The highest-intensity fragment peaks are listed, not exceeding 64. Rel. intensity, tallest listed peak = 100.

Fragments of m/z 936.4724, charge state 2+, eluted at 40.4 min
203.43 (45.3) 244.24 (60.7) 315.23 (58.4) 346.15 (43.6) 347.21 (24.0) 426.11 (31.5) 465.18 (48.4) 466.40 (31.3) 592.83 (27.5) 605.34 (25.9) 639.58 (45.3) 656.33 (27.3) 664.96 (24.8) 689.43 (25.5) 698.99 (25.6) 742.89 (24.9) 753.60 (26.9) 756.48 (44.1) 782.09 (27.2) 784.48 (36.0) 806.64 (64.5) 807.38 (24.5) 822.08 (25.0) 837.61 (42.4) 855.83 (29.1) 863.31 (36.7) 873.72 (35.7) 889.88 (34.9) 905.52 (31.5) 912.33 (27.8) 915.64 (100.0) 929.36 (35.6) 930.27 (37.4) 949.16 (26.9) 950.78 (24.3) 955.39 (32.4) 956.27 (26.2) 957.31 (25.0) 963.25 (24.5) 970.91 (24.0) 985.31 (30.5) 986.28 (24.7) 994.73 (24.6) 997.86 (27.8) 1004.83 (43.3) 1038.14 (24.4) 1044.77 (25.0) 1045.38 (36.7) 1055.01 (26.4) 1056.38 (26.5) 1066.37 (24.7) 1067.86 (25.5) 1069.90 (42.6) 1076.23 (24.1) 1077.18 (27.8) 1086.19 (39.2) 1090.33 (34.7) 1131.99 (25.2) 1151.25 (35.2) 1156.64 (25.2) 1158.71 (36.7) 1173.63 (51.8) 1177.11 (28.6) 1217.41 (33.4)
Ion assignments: none
Peptide candidates: unidentified

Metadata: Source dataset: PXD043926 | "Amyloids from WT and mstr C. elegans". The sample was taken from Caenorhabditis elegans. The sample: strain: N2; genotype: wild type; material: whole worms; time: young adult; extract: amyloid enrichment (water-recovered, NaCl-precipitated insoluble fraction). Proteins were proteolysed with trypsin. Precursors were fragmented using HCD; instrument: Orbitrap Fusion Lumos. Expect fragment mass errors of up to 0.5 m/z.